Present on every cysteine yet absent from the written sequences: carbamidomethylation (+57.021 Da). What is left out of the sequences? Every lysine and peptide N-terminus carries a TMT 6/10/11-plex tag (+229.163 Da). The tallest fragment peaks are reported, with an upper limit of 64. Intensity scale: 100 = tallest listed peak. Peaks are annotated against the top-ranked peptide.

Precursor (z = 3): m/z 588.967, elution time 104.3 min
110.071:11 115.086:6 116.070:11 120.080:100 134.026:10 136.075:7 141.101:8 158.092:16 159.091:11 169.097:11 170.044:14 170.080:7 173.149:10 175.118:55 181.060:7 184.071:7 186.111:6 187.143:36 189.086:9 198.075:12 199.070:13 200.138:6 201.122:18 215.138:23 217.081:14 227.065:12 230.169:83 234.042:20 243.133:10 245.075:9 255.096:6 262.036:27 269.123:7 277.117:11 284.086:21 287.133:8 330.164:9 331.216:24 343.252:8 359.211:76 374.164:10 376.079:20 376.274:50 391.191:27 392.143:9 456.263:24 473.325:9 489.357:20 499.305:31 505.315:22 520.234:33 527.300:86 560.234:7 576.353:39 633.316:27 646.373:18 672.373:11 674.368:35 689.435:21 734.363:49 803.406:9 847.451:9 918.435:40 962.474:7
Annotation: 120.080 Imm-F, 141.101 int(PA-CO), 158.092 y(1)-NH3, 169.097 int(PA), 175.118 y(1), 187.143 int(IT-CO), 189.086 int(ES-CO), 199.070 int(ES-H2O), 215.138 int(IT), 217.081 int(ES), 227.065 int(ED-H2O), 230.169 whole tag, 243.133 int(LE), 245.075 int(ED), 277.117 int(FE), 287.133 y(2)-NH3, 330.164 int(DIT), 331.216 a(1), 359.211 b(1), 374.164 y(3)-NH3, 391.191 y(3), 392.143 int(FED), 456.263 b(2), 499.305 a(3), 520.234 y(4), 527.300 b(3), 560.234 int(PAFED), 633.316 y(5), 646.373 a(4), 674.368 b(4), 734.363 y(6), 803.406 b(5), 847.451 y(7), 918.435 b(6), 962.474 y(8)
Suggested sequence: EPAFEDITLESER, probability 99%
Chemical formula: C74[13C]4H122N17[15N]O28
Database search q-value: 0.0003
From protein: Pre-mRNA-processing factor 40 homolog A (PRPF40A, O75400)
Taxon: Homo sapiens
Neutral mass: 1763.879 Da
Residues the ladder does not order: S11-E12

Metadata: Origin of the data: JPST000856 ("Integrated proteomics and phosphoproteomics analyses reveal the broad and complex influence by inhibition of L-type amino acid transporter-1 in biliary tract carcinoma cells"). Derived from Homo sapiens. The sample: strain: HuCCT1; material: biliary tract cancer cells; extract: whole proteome. Enzyme used for proteolysis: trypsin. The experiment used Q Exactive as its mass spectrometer.